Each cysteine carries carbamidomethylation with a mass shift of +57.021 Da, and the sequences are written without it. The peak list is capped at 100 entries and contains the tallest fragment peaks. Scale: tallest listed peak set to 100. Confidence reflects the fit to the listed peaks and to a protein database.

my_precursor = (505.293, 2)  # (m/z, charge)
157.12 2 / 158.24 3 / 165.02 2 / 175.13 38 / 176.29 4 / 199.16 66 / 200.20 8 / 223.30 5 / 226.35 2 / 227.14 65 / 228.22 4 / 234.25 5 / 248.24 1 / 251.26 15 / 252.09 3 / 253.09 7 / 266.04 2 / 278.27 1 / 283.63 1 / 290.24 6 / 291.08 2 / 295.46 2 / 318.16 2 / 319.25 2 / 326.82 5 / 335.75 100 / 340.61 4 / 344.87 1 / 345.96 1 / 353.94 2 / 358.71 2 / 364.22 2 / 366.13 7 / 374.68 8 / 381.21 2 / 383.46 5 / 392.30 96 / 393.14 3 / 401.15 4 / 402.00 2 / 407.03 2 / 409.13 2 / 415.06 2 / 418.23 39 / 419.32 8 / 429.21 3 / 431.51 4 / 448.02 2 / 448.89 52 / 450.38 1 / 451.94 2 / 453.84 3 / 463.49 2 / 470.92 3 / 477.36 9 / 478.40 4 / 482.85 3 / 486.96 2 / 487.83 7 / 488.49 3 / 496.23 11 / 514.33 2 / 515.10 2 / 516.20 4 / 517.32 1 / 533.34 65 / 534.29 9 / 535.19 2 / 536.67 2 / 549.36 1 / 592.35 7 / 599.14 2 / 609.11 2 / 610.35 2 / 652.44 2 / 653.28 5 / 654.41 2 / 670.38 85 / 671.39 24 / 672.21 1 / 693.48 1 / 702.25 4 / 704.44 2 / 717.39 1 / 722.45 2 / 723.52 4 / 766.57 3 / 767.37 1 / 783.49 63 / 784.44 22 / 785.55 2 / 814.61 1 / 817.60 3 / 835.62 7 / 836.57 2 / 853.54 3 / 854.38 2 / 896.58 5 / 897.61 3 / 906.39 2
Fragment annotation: 157.12 = y1-H2O; 175.13 = y1; 199.16 = a2; 227.14 = b2; 290.24 = y2; 335.75 = y5^2+; 392.30 = y6^2+; 418.23 = y3; 419.32 = y3 iso1; 448.89 = y7^2+; 477.36 = b4; 496.23 = parent-H2O^2+; 533.34 = y4; 534.29 = y4 iso1; 592.35 = b5; 670.38 = y5; 671.39 = y5 iso1; 783.49 = y6; 784.44 = y6 iso1; 835.62 = b7; 836.57 = b7 iso1; 896.58 = y7; 897.61 = y7 iso1
Ranking:
- LLLHDKDR (confident, 99%)
Mods: none
Intensity explained: 78%
From protein: Seizure 6-like protein (SEZ6L, Q9BYH1)
Location: 498-505
Neutral mass: 1008.571 Da
Residues whose order the peaks leave open: none

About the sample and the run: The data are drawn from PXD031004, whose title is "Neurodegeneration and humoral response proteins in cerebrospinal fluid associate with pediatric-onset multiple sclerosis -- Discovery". The sample analysed here came from Homo sapiens. The sample: material: cerebrospinal fluid; time: first demyelinating attack. Peptides were produced with trypsin as the protease. The mass spectrometer used for acquisition was Orbitrap Fusion. The fragment scans are low resolution (about ±0.5 m/z).